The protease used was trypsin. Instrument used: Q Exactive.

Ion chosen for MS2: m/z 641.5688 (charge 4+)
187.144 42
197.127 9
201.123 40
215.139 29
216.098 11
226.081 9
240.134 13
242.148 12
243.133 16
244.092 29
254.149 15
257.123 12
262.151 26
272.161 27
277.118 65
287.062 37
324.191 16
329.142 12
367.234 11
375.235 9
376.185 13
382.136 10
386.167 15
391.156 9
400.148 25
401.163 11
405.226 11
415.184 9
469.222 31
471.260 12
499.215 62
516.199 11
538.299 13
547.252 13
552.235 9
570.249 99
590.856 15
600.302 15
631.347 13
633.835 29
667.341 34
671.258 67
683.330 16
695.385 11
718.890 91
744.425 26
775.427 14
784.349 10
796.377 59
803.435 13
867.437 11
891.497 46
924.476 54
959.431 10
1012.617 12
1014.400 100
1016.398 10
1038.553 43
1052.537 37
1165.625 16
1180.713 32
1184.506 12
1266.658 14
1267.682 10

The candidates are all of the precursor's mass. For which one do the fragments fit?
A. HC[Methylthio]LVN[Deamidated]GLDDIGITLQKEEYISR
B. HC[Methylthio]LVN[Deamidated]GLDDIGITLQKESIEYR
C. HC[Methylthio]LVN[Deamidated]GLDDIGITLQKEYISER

A fits best. The b and y ions that match come to 19 for A, 16 for B and 16 for C.

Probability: 0.95
Peak identities: 262.151 -> y2, 375.235 -> y3, 538.299 -> y4, 667.341 -> y5, 796.377 -> y6, 924.476 -> y7, 1052.537 -> y8, 1165.625 -> y9, 1266.658 -> y10, 633.835 -> y10^2, 718.890 -> y12^2, 775.427 -> y13^2, 287.062 -> b2, 400.148 -> b3, 499.215 -> b4, 671.258 -> b6, 784.349 -> b7, 1014.400 -> b9, 1184.506 -> b11, 382.136 -> b3-18, 187.144 -> int(IT-28), 197.127 -> int(IT-18), 201.123 -> int(IS), 215.139 -> int(IT), 242.148 -> int(LQ), 254.149 -> int(GIT-18), 272.161 -> int(GIT), 401.163 -> int(N[Deamidated]GLD)